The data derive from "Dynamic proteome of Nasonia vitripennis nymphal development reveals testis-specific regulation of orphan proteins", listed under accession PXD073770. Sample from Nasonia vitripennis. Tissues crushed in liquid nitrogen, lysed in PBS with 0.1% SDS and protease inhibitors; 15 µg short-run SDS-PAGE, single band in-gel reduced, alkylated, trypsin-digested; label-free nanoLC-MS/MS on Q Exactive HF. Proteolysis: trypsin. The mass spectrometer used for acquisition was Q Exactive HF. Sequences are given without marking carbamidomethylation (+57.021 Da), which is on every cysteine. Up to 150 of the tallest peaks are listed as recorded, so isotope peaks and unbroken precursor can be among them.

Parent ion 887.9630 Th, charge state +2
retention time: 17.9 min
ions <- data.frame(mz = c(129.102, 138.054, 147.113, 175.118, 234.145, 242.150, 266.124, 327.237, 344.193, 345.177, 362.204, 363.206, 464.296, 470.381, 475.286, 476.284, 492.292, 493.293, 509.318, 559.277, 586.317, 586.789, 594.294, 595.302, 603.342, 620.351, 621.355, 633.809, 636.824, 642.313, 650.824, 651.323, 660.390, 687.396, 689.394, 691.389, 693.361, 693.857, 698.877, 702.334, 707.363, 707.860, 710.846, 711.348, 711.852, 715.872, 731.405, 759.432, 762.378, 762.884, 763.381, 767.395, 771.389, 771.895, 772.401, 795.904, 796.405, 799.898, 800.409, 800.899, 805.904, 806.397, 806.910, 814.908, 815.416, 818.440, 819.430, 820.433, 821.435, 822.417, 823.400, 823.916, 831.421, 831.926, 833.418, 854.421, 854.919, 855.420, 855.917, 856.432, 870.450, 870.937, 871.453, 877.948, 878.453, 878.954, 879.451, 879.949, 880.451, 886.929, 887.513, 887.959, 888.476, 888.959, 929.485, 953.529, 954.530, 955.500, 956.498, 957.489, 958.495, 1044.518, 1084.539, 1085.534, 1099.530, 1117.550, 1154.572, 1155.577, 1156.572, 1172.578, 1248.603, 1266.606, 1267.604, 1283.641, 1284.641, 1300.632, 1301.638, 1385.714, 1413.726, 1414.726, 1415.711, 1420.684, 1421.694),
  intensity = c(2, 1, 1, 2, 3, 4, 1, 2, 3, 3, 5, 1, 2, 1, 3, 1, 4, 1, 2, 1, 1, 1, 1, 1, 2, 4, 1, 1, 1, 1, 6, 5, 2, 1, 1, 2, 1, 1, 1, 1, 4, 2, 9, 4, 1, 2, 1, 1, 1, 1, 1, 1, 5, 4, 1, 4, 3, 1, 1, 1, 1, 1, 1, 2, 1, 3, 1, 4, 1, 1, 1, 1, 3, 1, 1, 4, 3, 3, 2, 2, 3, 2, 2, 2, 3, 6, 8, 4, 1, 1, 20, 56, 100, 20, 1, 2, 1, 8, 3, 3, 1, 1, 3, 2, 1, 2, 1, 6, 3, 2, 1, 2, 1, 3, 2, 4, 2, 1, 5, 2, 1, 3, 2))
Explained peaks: 129.102 -> y1-H2O+, 147.113 -> y1+, 234.145 -> y2+, 242.150 -> b3+, 266.124 -> int. HQ, 344.193 -> y3-H2O+, 345.177 -> y3-NH3+, 362.204 -> y3+, 363.206 -> y3+ isotope, 464.296 -> a5+, 475.286 -> y4+, 492.292 -> b5+, 493.293 -> b5+ isotope, 586.317 -> y5-NH3+, 586.789 -> b11++, 603.342 -> y5+, 620.351 -> b6+, 621.355 -> b6+ isotope, 633.809 -> y11-NH3++, 642.313 -> y11++, 650.824 -> b12++, 651.323 -> b12++ isotope, 691.389 -> b7+, 702.334 -> y12-NH3++, 707.363 -> b13++, 707.860 -> b13++ isotope, 710.846 -> y12++, 711.348 -> y12++ isotope, 711.852 -> y12++ 2nd isotope, 731.405 -> y6+, 762.378 -> b14-H2O++, 762.884 -> b14-NH3++, 763.381 -> b14-NH3++ isotope, 767.395 -> y13++, 771.389 -> b14++, 771.895 -> b14++ isotope, 772.401 -> b14++ 2nd isotope, 795.904 -> y14++, 796.405 -> y14++ isotope, 805.904 -> b15-H2O++, 814.908 -> b15++, 815.416 -> b15++ isotope, 818.440 -> y7+, 820.433 -> b8+, 821.435 -> b8+ isotope, 822.417 -> y15-H2O++, 831.421 -> y15++, 831.926 -> y15++ isotope, 878.954 -> precursor-H2O++, 879.451 -> precursor-NH3++, 879.949 -> precursor-NH3++ isotope, 880.451 -> precursor-NH3++ 2nd isotope, 887.959 -> precursor++, 955.500 -> y8+, 956.498 -> y8+ isotope, 957.489 -> b9+, 958.495 -> b9+ isotope, 1044.518 -> b10+, 1084.539 -> y9+, 1085.534 -> y9+ isotope, 1154.572 -> b11-H2O+, 1155.577 -> y10+, 1156.572 -> y10+ isotope, 1172.578 -> b11+, 1266.606 -> y11-NH3+, 1267.604 -> y11-NH3+ isotope, 1283.641 -> y11+, 1284.641 -> y11+ isotope, 1300.632 -> b12+, 1301.638 -> b12+ isotope, 1413.726 -> b13+, 1414.726 -> b13+ isotope, 1420.684 -> y12+, 1421.694 -> y12+ isotope
Candidate: LAGIHQAEHSQQIQSK
Reliability: high, 99%
Error: -0.4 ppm | Observed mass: 1773.911 Da | Order taken from the database: none